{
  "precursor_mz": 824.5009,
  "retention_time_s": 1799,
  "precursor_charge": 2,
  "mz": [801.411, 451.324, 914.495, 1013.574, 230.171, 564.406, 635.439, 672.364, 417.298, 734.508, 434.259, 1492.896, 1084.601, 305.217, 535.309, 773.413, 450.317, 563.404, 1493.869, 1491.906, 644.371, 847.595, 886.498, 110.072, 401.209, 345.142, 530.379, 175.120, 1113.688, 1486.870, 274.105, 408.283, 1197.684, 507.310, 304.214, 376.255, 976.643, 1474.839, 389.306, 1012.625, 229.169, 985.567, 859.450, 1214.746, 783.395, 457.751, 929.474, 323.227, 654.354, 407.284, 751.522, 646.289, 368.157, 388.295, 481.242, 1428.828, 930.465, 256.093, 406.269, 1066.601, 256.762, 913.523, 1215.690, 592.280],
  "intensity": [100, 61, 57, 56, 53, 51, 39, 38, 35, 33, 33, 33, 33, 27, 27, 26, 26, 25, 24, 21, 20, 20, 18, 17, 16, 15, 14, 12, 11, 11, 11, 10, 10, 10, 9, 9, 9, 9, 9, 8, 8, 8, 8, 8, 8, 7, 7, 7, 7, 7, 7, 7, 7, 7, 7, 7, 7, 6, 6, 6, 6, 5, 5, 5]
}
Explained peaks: {"b4": 801.411, "y1": 451.324, "b5": 914.495, "b6": 1013.574, "y2": 564.406, "y3": 635.439, "b3": 672.364, "y4": 734.508, "b1": 434.259, "b7": 1084.601, "cleaved tag": 305.217, "b2": 535.309, "a4": 773.413, "a3": 644.371, "y5": 847.595, "a5": 886.498, "H immonium": 110.072, "b4(2+)": 401.209, "y7": 1113.688, "b8": 1197.684, "a2": 507.310, "y6": 976.643, "a6": 985.567, "y8": 1214.746, "b4-18": 783.395, "b5(2+)": 457.751, "b3-18": 654.354, "int. THE": 368.157, "int. THEI": 481.242, "a1": 406.269, "b7-18": 1066.601}
Possible identities:
- [+304.2071]-ETHEIVAIK[+304.2071] | tentative, 50%
- [+304.2071]-ETHEIVALK[+304.2071] | tentative, 50%

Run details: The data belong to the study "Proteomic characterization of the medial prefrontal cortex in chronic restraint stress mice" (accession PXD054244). The sample material stems from Mus musculus. Experimental condition: material: medial prefrontal cortex. The enzyme used for digestion was trypsin. Instrument: Orbitrap Fusion Lumos.